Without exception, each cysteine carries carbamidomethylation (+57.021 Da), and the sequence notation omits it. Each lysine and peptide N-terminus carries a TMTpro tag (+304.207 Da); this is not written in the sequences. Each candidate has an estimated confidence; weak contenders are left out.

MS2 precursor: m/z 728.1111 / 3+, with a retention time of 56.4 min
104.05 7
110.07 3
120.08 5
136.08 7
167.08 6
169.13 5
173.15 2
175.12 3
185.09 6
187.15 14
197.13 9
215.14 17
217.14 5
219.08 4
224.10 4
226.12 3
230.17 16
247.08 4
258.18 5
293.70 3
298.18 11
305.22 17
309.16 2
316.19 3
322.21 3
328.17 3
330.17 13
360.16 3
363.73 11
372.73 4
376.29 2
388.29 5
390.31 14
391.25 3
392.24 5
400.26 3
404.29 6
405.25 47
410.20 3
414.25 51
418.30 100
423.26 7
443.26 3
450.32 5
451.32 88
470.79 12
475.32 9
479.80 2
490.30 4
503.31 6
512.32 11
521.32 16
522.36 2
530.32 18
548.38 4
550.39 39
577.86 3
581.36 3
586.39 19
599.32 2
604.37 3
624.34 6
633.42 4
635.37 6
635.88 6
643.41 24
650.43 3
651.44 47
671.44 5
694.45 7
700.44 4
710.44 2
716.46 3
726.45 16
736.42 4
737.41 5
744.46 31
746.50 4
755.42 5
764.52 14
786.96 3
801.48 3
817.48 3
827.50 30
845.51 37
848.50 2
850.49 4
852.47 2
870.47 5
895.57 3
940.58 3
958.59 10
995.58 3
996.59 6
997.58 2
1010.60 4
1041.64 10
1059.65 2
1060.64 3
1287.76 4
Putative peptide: IPAGTTLTLDMLTVK
Probability: 99%
Mods: only the fixed ones | Elemental formula: C86[13C]14H174N18[15N]4O28S | Calculated monoisotopic mass: 2181.2940 Da | Explained intensity: 59% | Bonds covered: 13 of 14 | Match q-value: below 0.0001 | Protein: N-acetylneuraminate-9-phosphate synthase (Nans, Q99J77) | Protein positions: 301-315 | Species: Mus musculus | Measured neutral mass: 2181.311 Da | Order taken from the database: P2-A3
Peaks accounted for:
104.05: immonium M
187.15: int. TL-CO
197.13: int. TL-H2O
215.14: int. TL
219.08: int. DM-CO
226.12: int. PAG
247.08: int. DM
298.18: int. TTL-H2O
305.22: cleaved tag
316.19: int. TTL
330.17: int. TLD
360.16: int. LDM
390.31: a1
418.30: b1
443.26: int. LTLD
451.32: y1
550.39: y2
586.39: b3
643.41: b4
651.44: y3
716.46: a5
726.45: b5-H2O
744.46: b5
764.52: y4
827.50: b6-H2O
845.51: b6
895.57: y5
940.58: b7-H2O
958.59: b7
1010.60: y6
1041.64: b8-H2O
1059.65: b8
1287.76: b10

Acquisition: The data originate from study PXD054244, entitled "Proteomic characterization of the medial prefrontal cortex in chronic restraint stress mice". Derived from Mus musculus. Experimental condition: material: medial prefrontal cortex. The proteins had been digested by trypsin. Measurements were performed with Orbitrap Fusion Lumos as the instrument.